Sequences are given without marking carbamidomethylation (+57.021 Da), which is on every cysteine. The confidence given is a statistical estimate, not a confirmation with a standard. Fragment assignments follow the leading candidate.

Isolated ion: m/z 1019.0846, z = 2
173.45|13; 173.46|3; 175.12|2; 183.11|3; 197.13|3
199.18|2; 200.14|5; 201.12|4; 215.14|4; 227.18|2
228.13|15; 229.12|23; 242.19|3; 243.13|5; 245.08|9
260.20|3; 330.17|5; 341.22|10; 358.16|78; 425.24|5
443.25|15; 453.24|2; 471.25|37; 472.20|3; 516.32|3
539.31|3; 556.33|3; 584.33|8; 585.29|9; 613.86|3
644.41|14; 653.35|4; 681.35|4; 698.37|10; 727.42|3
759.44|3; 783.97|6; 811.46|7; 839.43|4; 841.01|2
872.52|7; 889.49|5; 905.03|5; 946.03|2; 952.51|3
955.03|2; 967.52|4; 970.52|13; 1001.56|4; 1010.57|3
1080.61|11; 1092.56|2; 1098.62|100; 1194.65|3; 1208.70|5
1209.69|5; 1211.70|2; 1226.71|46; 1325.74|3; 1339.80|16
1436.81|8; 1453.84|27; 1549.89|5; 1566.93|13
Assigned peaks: y9 1098.62, b3 358.16, y10 1226.71, b4 471.25, y12 1453.84, b2 229.12, y11 1339.80, a4 443.25, IN internal 228.13, y5 644.41, y13 1566.93, y9-H2O 1080.61, b6 698.37, IIN internal 341.22, DE internal 245.08, y12-NH3 1436.81, b5 584.33, y7 872.52, b7 811.46, y13²⁺ 783.97, a3 330.17, IN-CO internal 200.14, y10-H2O 1208.70, EI internal 243.13, b15²⁺ 889.49, y13-NH3 1549.89, y15²⁺ 905.03, y10-NH3 1209.69, a2 201.12, b6-NH3 681.35, EI-CO internal 215.14, y8 1001.56, y12²⁺ 727.42, y2 260.20, precursor-NH3²⁺ 1010.57, y2-H2O 242.19, y10²⁺ 613.86, y6 759.44, a5 556.33, b4-H2O 453.24, b16²⁺ 946.03, II internal 227.18, II-CO internal 199.18
Best match: IDEIINIKPEIDRVEIK (very strong)
Theoretical neutral mass: 2036.1518 Da
Share of listed intensity explained: 86%
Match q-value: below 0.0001
Protein: L-erythro-3,5-diaminohexanoate dehydrogenase (kdd, Q8RHX3)
Taxon: Fusobacterium nucleatum
Measured neutral mass: 2036.155 Da
Residues the ladder does not order: I1-D2, R13-E15

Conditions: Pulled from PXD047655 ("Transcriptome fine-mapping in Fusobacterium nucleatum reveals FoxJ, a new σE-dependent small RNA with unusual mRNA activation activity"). Sample source (organism): Fusobacterium nucleatum subsp. nucleatum ATCC 23726. The sample: strain: ATCC 23726; material: cells; genome: NZ_CP028109.1. Enzyme used for proteolysis: trypsin. Mass spectrometer: Orbitrap Fusion. Fragmentation method: HCD.